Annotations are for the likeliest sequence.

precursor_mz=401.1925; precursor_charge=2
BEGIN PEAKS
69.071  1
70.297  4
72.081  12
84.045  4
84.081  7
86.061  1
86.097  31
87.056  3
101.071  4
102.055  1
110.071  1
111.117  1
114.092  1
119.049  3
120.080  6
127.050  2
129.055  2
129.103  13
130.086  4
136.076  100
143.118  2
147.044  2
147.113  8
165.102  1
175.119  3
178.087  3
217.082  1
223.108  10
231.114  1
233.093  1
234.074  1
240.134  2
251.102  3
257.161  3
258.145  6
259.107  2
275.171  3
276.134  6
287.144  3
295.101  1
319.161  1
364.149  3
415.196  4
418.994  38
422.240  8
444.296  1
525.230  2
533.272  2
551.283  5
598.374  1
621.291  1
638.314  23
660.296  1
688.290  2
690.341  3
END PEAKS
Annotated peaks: no ion series assigned
Peptide matches: not identified
Precursor neutral mass: 800.370 Da

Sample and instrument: Sample species: Flavobacterium johnsoniae. Sample conditions: strain: CJ1827 (streptomycin-resistant derivative of ATCC 17061); material: cell lysate; medium: Casitone Yeast Extract (CYE); extract: anti-GFP co-immunoprecipitation after DSSO cross-linking. Enzyme: trypsin. The mass spectrometer was Q Exactive Plus. These are deconvoluted peaks, so an ion of higher charge, the precursor included, can appear at its 1+ m/z.